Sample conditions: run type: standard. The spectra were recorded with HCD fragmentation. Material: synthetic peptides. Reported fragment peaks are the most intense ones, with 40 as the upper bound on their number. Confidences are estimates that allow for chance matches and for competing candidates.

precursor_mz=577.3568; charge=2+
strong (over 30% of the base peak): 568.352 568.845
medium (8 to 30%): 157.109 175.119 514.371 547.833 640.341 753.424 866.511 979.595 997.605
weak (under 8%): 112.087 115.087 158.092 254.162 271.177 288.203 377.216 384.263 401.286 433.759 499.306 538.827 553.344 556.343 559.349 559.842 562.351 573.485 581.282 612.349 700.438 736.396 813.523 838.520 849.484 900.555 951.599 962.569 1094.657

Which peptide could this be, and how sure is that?
* RPSLGELLLR 0.99

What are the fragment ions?
112.087 [immonium R-NH3] | 157.109 [y1-H2O] | 158.092 [y1-NH3] | 175.119 [y1] | 254.162 [b2] | 271.177 [y2-NH3] | 288.203 [y2] | 377.216 [b7 2+] | 384.263 [y3-NH3] | 401.286 [y3] | 433.759 [b8 2+] | 499.306 [y9 2+] | 514.371 [y4] | 568.352 [parent-H2O 2+] | 568.845 [parent-NH3 2+] | 612.349 [a6] | 640.341 [b6] | 700.438 [y6] | 736.396 [b7-NH3] | 753.424 [b7] | 813.523 [y7] | 838.520 [a8] | 849.484 [b8-NH3] | 866.511 [b8] | 900.555 [y8] | 951.599 [a9] | 962.569 [b9-NH3] | 979.595 [b9] | 997.605 [y9]

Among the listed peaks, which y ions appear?
y1, y2, y3, y4, y6, y7, y8 and y9.

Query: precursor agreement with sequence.
theoretical_mz=577.3562; error=+1.0 ppm.

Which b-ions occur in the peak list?
b2, b6, b7, b8 and b9.